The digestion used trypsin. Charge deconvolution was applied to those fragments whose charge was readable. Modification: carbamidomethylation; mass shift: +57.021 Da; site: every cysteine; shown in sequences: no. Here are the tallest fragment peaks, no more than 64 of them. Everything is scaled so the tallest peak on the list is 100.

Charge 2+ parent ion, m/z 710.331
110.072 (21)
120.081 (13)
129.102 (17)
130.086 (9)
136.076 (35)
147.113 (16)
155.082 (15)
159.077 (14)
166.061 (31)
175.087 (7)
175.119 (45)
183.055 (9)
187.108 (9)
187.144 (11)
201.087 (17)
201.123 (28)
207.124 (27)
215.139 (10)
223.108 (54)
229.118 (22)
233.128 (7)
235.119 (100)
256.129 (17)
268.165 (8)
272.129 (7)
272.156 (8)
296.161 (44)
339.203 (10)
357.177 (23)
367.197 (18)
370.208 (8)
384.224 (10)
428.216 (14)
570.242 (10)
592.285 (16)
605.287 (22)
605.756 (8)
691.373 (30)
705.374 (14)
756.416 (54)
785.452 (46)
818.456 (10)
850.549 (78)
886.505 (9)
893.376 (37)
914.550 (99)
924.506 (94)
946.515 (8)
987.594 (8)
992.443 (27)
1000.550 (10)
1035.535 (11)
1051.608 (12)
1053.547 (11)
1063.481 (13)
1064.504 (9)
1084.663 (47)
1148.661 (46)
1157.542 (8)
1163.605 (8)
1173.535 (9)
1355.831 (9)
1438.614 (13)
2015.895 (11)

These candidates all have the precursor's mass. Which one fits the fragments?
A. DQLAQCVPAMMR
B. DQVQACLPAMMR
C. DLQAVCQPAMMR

Final answer: C, DLQAVCQPAMMR. Matches among the b and y ions: 6 for A, 2 for B and 8 for C.

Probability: 99%
Labelled peaks:
175.119 → y1
893.376 → y7
201.123 → a2
992.443 → y8
357.177 → b3
605.287 → y5
229.118 → b2
428.216 → b4
1063.481 → y9